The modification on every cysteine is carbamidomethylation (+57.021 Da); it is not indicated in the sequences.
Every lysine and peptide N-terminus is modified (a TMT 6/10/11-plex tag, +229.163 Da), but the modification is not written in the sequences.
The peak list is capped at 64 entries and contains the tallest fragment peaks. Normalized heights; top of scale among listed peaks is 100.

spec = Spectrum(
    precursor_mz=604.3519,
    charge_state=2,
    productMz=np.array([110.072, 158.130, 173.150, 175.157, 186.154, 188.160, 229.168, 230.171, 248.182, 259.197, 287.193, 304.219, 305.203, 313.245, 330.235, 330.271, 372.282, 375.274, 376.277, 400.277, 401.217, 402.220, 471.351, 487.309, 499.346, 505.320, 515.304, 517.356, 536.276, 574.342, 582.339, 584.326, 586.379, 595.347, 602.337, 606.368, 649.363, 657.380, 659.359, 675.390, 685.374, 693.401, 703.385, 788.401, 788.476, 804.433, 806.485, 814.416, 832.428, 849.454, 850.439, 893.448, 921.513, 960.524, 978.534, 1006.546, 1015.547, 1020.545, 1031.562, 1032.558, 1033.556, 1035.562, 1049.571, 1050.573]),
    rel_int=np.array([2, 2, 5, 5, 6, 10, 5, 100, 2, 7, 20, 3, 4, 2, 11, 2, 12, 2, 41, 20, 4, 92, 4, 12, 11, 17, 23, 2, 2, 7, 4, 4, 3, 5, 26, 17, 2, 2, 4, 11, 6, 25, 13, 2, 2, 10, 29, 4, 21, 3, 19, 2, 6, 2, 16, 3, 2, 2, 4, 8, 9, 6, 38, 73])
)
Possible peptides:
1. GN(deam)LSTEK	99%
Calculated monoisotopic mass: 1206.6862 Da
Precursor error: +2.6 ppm
Backbone bonds with an ion: 6 of 6
Source protein: Integrin alpha-1 (Itga1, Q3V3R4)
Species: Mus musculus
Observed mass: 1206.689 Da
Residues whose order the peaks leave open: none
Assigned peaks: 230.171 cleaved tag, 259.197 a1, 287.193 b1, 376.277 y1, 402.220 b2, 487.309 a3, 505.320 y2, 515.304 b3, 574.342 a4, 584.326 b4-H2O, 595.347 precursor-H2O^2+, 602.337 b4, 606.368 y3, 675.390 y4-H2O, 685.374 b5-H2O, 693.401 y4, 703.385 b5, 788.476 y5-H2O, 804.433 a6, 806.485 y5, 814.416 b6-H2O, 832.428 b6, 921.513 y6

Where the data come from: The origin of the sample is Mus musculus. Recorded for this sample: strain: C57BL/6J; material: pancreatic islets.